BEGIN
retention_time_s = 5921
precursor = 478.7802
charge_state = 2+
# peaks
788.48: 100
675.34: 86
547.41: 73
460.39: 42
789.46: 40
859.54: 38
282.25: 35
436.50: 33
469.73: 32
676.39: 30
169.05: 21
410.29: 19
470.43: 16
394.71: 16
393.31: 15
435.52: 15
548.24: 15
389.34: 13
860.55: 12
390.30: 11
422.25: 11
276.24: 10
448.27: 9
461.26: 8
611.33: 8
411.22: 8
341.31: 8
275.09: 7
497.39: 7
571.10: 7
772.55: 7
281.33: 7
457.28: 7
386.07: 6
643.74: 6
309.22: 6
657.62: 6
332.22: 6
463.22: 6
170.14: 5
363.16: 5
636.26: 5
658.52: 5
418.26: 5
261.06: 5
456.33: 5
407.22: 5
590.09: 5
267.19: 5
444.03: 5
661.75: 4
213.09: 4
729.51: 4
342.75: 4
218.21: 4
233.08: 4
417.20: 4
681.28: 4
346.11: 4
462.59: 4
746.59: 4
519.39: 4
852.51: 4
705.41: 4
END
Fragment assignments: 276.24 = y2, 389.34 = y3, 460.39 = y4, 547.41 = y5, 675.34 = y6, 788.48 = y7, 394.71 = y7++, 859.54 = y8, 169.05 = b2, 282.25 = b3, 410.29 = b4, 497.39 = b5, 393.31 = b4-NH3, 469.73 = parent-H2O++, 461.26 = y4 13C, 548.24 = y5 13C, 676.39 = y6 13C, 789.46 = y7 13C, 860.55 = y8 13C
Top hit: PALQSAITR (99%)
PTMs: none
Monoisotopic mass: 955.5451 Da
Share of listed intensity explained: 67%
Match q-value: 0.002
Cleavage: one end was not made by the enzyme

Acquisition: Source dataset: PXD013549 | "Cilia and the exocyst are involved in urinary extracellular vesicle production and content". This one is from Canis lupus familiaris. Sample details: strain: MDCK; material: extracellular vesicles from conditioned medium; medium: MEM with 5% exosome-depleted FBS; extract: ultracentrifugation pellet, tryptic digest. Digestion was done with trypsin. The spectra were recorded on LTQ Orbitrap Elite. Fragment m/z values are accurate only to about 0.5.